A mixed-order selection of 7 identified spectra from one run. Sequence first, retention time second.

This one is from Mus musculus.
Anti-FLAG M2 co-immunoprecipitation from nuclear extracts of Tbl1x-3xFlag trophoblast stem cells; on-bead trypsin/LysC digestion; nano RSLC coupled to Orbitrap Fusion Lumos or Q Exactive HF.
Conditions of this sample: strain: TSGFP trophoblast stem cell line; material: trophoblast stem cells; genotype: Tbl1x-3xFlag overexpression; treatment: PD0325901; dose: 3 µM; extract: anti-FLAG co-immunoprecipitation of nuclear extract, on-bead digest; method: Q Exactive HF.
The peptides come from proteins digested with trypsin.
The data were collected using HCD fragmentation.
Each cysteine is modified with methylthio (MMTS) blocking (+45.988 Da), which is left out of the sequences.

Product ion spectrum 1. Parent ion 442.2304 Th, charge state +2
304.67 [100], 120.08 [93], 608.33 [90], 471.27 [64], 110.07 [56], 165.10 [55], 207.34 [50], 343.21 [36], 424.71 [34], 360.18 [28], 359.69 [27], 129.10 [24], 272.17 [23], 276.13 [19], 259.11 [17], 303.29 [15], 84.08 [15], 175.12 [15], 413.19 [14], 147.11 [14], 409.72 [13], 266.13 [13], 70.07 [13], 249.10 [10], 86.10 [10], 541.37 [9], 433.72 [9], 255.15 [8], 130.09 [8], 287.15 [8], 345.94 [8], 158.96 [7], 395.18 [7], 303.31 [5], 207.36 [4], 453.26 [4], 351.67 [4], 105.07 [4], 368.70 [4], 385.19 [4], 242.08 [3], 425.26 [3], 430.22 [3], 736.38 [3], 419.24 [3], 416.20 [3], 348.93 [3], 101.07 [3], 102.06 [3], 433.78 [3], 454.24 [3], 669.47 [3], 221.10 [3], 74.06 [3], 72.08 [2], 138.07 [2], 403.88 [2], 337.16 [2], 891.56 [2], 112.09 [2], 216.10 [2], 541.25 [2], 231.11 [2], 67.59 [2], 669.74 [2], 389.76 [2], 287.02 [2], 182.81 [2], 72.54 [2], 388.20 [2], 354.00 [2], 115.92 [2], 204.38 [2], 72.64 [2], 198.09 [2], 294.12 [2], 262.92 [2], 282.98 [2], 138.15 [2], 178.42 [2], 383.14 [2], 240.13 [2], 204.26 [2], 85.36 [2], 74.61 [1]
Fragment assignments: {"70.07": "immonium P", "101.07": "immonium Q", "110.07": "immonium H", "112.09": "immonium R-NH3", "120.08": "immonium F", "175.12": "y1", "255.15": "y2-NH3", "259.11": "b2-NH3", "266.13": "internal-QH", "272.17": "y2", "276.13": "b2", "304.67": "y5^2", "337.16": "internal-HQA", "343.21": "y3", "360.18": "y6-NH3^2", "368.70": "y6^2", "395.18": "b3-H2O", "413.19": "b3", "433.72": "parent-NH3^2", "453.26": "y4-H2O", "454.24": "y4-NH3", "471.27": "y4", "541.25": "b4", "608.33": "y5", "736.38": "y6"}
Suggested sequence: FQHQAPR
Certainty: 99%
Elution time: 15.3 minutes

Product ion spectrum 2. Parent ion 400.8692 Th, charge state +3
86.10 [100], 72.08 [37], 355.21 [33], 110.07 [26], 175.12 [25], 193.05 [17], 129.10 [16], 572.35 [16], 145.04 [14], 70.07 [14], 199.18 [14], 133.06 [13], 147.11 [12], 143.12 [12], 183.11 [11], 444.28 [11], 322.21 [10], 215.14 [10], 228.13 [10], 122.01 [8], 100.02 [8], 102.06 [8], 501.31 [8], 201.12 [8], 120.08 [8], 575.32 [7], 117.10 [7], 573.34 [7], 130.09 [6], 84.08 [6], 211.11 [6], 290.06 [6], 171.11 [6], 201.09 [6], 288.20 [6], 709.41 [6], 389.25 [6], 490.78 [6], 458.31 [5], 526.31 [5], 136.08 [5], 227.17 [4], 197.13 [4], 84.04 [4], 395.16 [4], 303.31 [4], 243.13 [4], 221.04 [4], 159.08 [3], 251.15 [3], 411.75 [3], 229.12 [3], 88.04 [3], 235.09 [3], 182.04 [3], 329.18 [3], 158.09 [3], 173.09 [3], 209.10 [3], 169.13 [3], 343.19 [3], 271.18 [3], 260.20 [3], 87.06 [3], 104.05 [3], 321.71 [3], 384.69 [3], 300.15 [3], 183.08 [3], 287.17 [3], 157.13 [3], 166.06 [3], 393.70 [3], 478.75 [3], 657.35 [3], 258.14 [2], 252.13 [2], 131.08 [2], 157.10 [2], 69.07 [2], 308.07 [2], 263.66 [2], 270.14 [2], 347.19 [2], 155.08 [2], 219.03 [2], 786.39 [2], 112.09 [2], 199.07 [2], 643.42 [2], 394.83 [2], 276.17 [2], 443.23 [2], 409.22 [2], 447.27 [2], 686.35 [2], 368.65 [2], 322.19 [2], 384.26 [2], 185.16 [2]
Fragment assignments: {"72.08": "immonium V", "86.10": "immonium L/I", "87.06": "immonium N", "110.07": "immonium H", "112.09": "immonium R-NH3", "131.08": "internal-SA-CO", "143.12": "internal-AV-CO", "158.09": "y1-NH3", "159.08": "internal-SA", "171.11": "internal-AV", "175.12": "y1", "193.05": "a2", "209.10": "internal-HA", "221.04": "b2", "228.13": "internal-NL", "251.15": "internal-IH", "271.18": "y2-NH3", "288.20": "y2", "290.06": "b3-H2O", "308.07": "b3", "322.19": "internal-AIH", "355.21": "y6^2", "409.22": "internal-SAIH", "411.75": "y7^2", "447.27": "y8^2", "490.78": "y9^2", "501.31": "y4", "572.35": "y5", "709.41": "y6"}
Suggested sequence: ACSAIHAVNLR
Certainty: 99%
Likely interfering peptide: IEAVEMHLTR, 3+, precursor 400.21. Ions: b2 243.13, y2 276.17, y3 389.25, y4 526.31, y5 657.35, y6 786.39
Elution time: 71.1 minutes

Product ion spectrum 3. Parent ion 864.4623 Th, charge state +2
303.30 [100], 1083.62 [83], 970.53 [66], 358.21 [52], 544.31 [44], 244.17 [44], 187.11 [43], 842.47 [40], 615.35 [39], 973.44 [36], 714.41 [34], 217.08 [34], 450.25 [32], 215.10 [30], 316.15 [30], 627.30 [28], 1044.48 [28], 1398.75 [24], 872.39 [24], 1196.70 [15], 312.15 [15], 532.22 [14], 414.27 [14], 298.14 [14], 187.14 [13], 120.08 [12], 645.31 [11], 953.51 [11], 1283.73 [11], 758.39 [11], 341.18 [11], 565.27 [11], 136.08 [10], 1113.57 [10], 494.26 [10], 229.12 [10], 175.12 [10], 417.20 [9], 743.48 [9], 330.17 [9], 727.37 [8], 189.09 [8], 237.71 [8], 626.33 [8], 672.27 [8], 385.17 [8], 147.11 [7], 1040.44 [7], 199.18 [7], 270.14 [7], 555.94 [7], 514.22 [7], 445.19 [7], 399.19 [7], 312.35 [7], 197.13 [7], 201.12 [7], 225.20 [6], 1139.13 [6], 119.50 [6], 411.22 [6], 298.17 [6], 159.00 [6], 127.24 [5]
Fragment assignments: {"147.11": "y1", "187.11": "internal-SV", "189.09": "a2", "201.12": "internal-SL", "217.08": "b2", "229.12": "internal-LD", "244.17": "y2", "298.14": "internal-LDS-H2O", "312.15": "b3-H2O", "316.15": "internal-LDS", "330.17": "b3", "341.18": "y3-NH3", "358.21": "y3", "417.20": "a4", "445.19": "b4", "514.22": "b5-H2O", "532.22": "b5", "544.31": "y5", "615.35": "y6", "627.30": "b6-H2O", "645.31": "b6", "714.41": "y7", "758.39": "b7", "842.47": "y8", "953.51": "y9-NH3", "970.53": "y9", "1083.62": "y10", "1113.57": "b10", "1196.70": "y11", "1283.73": "y12", "1398.75": "y13"}
Suggested sequence: DTLDSLLQQVASVNPK
Certainty: 99%
Elution time: 181.6 minutes

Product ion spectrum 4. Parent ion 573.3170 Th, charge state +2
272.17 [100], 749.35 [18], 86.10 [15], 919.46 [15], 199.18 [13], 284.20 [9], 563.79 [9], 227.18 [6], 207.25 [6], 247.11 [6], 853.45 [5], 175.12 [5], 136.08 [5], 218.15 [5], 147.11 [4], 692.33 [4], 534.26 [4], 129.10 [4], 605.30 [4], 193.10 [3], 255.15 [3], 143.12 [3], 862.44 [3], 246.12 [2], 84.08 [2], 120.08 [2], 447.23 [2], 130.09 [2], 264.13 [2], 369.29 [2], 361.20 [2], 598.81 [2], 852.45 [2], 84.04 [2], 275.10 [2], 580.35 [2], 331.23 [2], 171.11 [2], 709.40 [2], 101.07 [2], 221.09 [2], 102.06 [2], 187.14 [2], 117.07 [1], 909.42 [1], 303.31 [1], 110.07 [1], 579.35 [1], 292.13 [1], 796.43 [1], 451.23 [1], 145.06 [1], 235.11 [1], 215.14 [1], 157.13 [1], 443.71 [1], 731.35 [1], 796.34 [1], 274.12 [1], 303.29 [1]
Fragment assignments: {"86.10": "immonium L/I", "175.12": "y1", "199.18": "a2", "227.18": "b2", "284.20": "b3", "447.23": "y5", "451.23": "y11-H2O^2", "534.26": "y6", "605.30": "y7", "692.33": "y8", "731.35": "y9-H2O", "749.35": "y9", "862.44": "y10", "919.46": "y11"}
Suggested sequence: LLGLGSASGSAGR
Certainty: 99%
Elution time: 79.6 minutes

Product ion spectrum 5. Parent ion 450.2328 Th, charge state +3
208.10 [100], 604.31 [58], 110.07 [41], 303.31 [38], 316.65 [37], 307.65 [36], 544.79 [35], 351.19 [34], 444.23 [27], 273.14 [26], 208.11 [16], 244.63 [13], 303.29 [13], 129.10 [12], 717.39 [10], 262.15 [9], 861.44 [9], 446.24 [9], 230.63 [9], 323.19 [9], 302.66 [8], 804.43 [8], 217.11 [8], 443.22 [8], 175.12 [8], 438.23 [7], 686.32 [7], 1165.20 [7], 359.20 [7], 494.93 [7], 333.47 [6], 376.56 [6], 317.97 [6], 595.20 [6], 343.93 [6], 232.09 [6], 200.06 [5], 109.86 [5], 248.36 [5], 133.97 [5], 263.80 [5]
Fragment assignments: {"110.07": "immonium H", "175.12": "y1", "244.63": "b4^2", "273.14": "b5^2", "302.66": "y6^2", "307.65": "b6-H2O^2", "316.65": "b6^2", "323.19": "a3", "351.19": "b3", "359.20": "y3", "443.22": "b9-H2O^2", "444.23": "parent-H2O^3", "446.24": "y4", "604.31": "y6", "717.39": "y7", "804.43": "y8", "861.44": "y9"}
Suggested sequence: RGHHGSLGTSSPR
Certainty: 99%
Elution time: 10.6 minutes

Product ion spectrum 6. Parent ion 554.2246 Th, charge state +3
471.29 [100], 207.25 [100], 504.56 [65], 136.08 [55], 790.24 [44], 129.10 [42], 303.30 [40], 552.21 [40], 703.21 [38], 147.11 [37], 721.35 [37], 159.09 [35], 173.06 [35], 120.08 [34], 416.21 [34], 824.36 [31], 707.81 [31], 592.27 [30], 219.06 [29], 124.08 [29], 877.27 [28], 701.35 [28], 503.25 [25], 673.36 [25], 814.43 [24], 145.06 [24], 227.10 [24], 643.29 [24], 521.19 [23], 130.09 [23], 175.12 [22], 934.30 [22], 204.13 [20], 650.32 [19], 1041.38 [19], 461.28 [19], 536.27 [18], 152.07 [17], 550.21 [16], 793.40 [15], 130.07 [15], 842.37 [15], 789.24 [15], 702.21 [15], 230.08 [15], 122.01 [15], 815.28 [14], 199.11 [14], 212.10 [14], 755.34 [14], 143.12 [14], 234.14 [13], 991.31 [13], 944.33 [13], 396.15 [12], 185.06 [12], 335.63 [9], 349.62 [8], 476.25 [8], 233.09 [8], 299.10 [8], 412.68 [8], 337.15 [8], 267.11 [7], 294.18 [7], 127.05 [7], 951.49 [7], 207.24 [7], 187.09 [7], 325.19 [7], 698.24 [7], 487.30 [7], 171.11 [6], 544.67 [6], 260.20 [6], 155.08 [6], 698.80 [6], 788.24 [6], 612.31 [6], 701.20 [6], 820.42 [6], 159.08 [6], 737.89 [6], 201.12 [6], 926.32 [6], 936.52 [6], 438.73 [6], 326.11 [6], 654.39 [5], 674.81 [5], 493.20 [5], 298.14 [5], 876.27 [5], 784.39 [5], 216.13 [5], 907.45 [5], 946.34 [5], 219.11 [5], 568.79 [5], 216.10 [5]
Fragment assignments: {"122.01": "a1", "129.10": "y1-H2O", "130.09": "y1-NH3", "147.11": "y1", "219.06": "a2", "260.20": "y2", "471.29": "y4", "476.25": "y8^2", "504.56": "y13^3", "568.79": "y10^2", "643.29": "y11^2", "698.80": "y12-H2O^2", "701.35": "y6", "707.81": "y12^2", "814.43": "y7", "951.49": "y8"}
Suggested sequence: CPECGQHLDDPNLK
Certainty: 99%
Elution time: 90.9 minutes

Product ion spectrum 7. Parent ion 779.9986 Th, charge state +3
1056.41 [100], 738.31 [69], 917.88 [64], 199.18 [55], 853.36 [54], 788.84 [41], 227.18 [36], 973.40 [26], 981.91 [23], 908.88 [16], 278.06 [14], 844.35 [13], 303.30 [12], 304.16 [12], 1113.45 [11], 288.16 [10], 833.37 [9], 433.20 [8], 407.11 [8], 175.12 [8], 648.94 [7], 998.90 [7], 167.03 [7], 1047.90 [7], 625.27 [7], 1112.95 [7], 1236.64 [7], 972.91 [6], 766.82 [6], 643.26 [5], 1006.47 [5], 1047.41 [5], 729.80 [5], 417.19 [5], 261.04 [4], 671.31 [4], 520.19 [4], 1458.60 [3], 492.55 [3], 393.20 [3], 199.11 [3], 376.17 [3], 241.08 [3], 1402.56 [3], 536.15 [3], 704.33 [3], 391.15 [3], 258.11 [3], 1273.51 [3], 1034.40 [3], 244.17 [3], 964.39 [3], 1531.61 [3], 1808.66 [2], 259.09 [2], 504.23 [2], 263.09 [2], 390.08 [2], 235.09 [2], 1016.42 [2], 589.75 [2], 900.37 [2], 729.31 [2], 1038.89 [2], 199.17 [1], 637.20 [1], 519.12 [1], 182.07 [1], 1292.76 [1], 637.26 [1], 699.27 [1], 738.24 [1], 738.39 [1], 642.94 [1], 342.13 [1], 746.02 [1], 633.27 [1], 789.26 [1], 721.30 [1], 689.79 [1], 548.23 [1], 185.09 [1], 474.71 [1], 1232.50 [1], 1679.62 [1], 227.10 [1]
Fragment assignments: {"175.12": "y1", "199.11": "internal-TP", "199.18": "a2", "227.10": "internal-PE", "227.18": "b2", "235.09": "internal-LC-CO", "241.08": "internal-EE-H2O", "258.11": "internal-QE", "259.09": "internal-EE", "263.09": "internal-LC", "278.06": "internal-CQ", "304.16": "y2", "376.17": "b3", "391.15": "internal-LCQ", "407.11": "internal-CQE", "417.19": "y6^2", "433.20": "y3", "474.71": "y7^2", "504.23": "b4", "520.19": "internal-LCQE", "536.15": "internal-CQEE", "548.23": "y4", "589.75": "y9^2", "625.27": "y10^2", "633.27": "b5", "643.26": "internal-PEATED", "689.79": "y11^2", "704.33": "y5", "729.31": "y12-H2O^2", "729.80": "y12-NH3^2", "738.31": "y12^2", "788.84": "y13^2", "833.37": "y6", "844.35": "y14-H2O^2", "853.36": "y14^2", "908.88": "y15-H2O^2", "917.88": "y15^2", "972.91": "y16-H2O^2", "973.40": "y16-NH3^2", "981.91": "y16^2", "1047.41": "y17-H2O^2", "1047.90": "y17-NH3^2", "1056.41": "y17^2", "1112.95": "y18^2", "1113.45": "y18^2 iso1", "1232.50": "y10-NH3", "1458.60": "y12-NH3"}
Suggested sequence: LLCQEETPEATEDERDEER
Certainty: 99%
Elution time: 88.8 minutes